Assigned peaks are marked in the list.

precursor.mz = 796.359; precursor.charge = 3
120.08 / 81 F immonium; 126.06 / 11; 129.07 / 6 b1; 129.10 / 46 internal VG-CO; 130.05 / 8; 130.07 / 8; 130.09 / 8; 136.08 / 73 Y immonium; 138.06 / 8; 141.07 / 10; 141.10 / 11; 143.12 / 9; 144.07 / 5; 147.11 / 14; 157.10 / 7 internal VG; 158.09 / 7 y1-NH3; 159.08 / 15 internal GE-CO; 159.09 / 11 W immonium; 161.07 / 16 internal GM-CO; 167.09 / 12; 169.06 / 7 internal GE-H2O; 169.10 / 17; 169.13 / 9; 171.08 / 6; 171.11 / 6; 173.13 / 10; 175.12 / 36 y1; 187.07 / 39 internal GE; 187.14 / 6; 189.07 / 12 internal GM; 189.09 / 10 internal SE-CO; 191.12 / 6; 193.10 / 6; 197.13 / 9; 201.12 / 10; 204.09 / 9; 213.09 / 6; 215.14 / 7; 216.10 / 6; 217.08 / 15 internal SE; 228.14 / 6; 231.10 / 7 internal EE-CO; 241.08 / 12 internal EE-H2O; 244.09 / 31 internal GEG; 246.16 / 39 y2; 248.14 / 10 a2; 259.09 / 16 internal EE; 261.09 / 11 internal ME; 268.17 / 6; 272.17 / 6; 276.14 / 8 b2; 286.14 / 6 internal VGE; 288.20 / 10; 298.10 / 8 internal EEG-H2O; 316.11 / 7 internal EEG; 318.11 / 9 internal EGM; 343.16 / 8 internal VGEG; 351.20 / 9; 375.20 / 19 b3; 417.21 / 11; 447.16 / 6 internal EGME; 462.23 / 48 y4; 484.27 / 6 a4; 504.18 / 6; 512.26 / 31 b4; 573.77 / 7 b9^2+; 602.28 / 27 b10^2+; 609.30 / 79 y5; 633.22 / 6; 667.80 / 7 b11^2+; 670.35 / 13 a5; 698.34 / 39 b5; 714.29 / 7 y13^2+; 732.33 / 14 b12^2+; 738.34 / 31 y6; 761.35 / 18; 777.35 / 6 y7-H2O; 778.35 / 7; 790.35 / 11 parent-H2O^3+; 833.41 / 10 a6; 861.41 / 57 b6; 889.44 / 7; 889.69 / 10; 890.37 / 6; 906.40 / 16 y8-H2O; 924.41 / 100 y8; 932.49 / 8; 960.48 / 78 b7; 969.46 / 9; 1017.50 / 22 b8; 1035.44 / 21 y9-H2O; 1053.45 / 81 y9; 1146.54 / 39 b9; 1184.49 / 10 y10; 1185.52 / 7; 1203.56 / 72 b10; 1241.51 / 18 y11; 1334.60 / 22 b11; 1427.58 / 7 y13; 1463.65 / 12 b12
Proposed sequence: [Carbamidomethyl]-AFVHWYVGEGMEEGEFSEAR (50%); alternatively AFVH[Carbamidomethyl]WYVGEGMEEGEFSEAR (10%); alternatively anything else (40%)
Neutral mass: 2386.055 Da

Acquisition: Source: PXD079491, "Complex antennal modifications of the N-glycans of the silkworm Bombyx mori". Species sampled: Bombyx mori. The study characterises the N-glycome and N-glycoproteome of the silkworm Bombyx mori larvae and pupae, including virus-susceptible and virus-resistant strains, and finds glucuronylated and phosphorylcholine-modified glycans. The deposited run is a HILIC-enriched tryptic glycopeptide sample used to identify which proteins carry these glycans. Digestion enzyme: trypsin. MS instrument: Q Exactive HF | fragmentation: HCD.